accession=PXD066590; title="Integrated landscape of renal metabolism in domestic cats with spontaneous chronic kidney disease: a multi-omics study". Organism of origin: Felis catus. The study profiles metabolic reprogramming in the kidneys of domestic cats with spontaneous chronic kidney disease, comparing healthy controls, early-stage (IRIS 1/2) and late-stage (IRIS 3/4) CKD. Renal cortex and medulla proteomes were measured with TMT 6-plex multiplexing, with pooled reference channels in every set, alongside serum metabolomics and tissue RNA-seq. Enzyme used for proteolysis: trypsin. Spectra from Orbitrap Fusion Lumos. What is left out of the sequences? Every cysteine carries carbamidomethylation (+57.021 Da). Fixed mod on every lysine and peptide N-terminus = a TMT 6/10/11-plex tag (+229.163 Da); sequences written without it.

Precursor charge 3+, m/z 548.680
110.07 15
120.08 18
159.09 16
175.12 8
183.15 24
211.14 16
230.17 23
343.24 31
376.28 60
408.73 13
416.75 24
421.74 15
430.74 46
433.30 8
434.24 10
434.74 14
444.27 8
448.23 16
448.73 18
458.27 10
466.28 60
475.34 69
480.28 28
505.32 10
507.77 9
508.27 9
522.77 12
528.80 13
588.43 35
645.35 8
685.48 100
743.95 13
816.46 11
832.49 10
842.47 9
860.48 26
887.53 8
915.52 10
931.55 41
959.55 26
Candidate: REFPTVPLVK (firm)
Modified residues: only the fixed ones
Molecular formula: C72[13C]8H132N16[15N]2O18
Calculated mass: 1643.0176 Da
Explained intensity: 66%
Protein: UTP--glucose-1-phosphate uridylyltransferase (UGP2, A0ABI7VS35)
Residues: 422-431
Observed mass: 1643.018 Da
Residues whose order the peaks leave open: R1-T5
Peak identities: 120.08 immonium F, 183.15 internal PL-CO, 211.14 internal PL, 230.17 whole tag, 343.24 y4++, 376.28 y1, 421.74 b5-H2O++, 430.74 b5++, 475.34 y2, 480.28 b6++, 528.80 b7++, 588.43 y3, 645.35 b3-NH3, 685.48 y4, 832.49 a5, 842.47 b5-H2O, 860.48 b5, 931.55 a6, 959.55 b6